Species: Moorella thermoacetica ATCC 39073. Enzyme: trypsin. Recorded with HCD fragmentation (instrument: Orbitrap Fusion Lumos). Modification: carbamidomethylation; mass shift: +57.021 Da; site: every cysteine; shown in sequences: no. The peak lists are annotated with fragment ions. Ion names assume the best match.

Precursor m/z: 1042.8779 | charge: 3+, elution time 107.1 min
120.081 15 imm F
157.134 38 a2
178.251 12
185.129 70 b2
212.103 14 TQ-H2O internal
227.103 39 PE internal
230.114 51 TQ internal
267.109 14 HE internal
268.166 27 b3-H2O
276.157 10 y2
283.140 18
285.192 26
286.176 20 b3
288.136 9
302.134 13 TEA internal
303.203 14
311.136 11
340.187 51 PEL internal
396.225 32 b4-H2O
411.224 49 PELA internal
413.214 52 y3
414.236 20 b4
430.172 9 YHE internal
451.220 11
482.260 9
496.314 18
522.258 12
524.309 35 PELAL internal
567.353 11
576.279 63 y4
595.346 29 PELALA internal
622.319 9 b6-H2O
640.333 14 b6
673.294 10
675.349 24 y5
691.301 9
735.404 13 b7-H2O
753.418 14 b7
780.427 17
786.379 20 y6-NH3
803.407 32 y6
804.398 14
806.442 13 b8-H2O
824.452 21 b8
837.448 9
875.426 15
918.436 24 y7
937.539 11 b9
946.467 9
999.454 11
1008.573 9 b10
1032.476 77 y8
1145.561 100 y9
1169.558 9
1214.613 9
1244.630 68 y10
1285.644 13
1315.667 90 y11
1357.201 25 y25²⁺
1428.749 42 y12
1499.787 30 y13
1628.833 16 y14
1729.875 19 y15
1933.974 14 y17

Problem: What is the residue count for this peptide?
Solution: Its length is 29 residues.

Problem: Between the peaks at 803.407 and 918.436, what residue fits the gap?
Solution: A residue mass of 115.027, that of aspartate (D), matches the observed gap of 115.029.

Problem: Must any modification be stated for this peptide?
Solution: None.

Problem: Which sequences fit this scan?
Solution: {"IATQPELALAGQGFTEALAVINDQVYHEK": "almost certain"}

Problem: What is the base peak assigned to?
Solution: That's y9 at m/z 1145.561, in other words the last 9 residues (INDQVYHEK), charge 1+.

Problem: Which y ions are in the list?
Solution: y2, y3, y4, y5, y6, y7, y8, y9, y10, y11, y12, y13, y14, y15, y17 and y25.

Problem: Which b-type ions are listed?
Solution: b2, b3, b4, b6, b7, b8, b9 and b10.

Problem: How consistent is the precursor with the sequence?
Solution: theoretical_mz=1042.8751; error=+2.7 ppm.